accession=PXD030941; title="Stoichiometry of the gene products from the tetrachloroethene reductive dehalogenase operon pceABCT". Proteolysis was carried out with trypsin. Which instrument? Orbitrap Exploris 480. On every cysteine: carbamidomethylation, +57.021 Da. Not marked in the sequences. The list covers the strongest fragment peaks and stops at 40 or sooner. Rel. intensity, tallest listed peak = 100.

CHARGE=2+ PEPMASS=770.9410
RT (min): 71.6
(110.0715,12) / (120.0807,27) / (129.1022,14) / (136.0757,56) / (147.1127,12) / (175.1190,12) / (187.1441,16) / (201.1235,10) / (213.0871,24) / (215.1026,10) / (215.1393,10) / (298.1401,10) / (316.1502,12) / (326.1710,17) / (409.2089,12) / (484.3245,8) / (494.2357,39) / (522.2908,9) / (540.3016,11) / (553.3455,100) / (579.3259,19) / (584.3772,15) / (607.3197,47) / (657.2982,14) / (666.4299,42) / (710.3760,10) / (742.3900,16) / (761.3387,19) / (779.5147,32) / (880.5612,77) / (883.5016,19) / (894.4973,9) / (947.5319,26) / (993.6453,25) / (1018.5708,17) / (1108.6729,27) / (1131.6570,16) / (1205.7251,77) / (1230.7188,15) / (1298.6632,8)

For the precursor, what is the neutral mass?
From (m/z − 1.00728) × 2 we get 1539.867 Da.

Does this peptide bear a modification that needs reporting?
No, none to report.

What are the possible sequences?
ATYPDITLLPPIAR
P(correct): 99%
Not ruled out: none

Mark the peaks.
136.0757 [imm Y], 175.1190 [y1], 187.1441 [int(IT-CO)], 213.0871 [int(PD)], 215.1393 [int(IT)], 326.1710 [int(PDI)], 540.3016 [int(PDITL)], 553.3455 [y5], 666.4299 [y6], 779.5147 [y7], 880.5612 [y8], 993.6453 [y9], 1108.6729 [y10], 1205.7251 [y11]